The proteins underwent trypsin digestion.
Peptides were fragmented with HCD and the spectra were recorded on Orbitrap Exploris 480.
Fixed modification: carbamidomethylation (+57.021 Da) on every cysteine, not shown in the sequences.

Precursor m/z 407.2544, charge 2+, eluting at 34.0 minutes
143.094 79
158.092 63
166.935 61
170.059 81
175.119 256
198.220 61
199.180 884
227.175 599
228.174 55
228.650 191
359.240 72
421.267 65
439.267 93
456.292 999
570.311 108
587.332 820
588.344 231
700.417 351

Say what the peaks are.
175.119 is y1 +R, 359.240 is y3 +AL, 456.292 is y4 +P, 228.650 is y4++, 587.332 is y5 +M, 700.417 is y6 +L, 227.175 is b2 +IL, 158.092 is y1-NH3, 439.267 is y4-NH3, 570.311 is y5-NH3, 199.180 is a2

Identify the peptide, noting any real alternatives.
ILMPALR
Conf.: 0.99

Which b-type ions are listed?
b2.

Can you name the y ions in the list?
y1, y3, y4, y5 and y6.